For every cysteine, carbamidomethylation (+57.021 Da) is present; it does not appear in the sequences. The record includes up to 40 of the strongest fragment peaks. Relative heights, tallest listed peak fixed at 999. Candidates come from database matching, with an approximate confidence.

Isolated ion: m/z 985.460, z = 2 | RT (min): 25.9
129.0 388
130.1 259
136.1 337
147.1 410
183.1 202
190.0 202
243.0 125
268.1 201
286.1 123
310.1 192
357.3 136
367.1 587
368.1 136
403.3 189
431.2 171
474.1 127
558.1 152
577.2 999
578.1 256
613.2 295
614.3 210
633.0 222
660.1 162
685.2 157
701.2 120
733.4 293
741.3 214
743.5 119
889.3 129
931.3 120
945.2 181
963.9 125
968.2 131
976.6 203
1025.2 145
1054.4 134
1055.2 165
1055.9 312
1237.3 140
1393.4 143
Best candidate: [Gln->pyro-Glu]-QFCTGEYRPDGVPIGYK
Est. probability: 99%
Other contenders: nothing close
Modified residues: cyclisation to pyroglutamate on the N-terminus; Calculated monoisotopic mass: 1968.9040 Da; Explained intensity: 50%; Cleavages seen: 7 of 16; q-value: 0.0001; Precursor neutral mass: 1968.905 Da
Assigned peaks:
y(1)	147.1
y(2)	310.1
y(3)	367.1
y(5)	577.2
y(7)	733.4
y(11)++	633.0
b(8)	1025.2
b(10)	1237.3
b(12)	1393.4
y(1)-H2O	129.0
precursor-H2O++	976.6
Y immonium	136.1
y(3) isotope	368.1
y(5) isotope	578.1

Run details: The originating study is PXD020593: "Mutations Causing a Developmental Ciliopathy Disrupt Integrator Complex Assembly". Species in the dataset: Drosophila melanogaster and Homo sapiens. Sample conditions: strain: S2. Cleavage enzyme: trypsin. Tandem mass spectra were obtained on Orbitrap Fusion. Expect fragment mass errors of up to 0.5 m/z.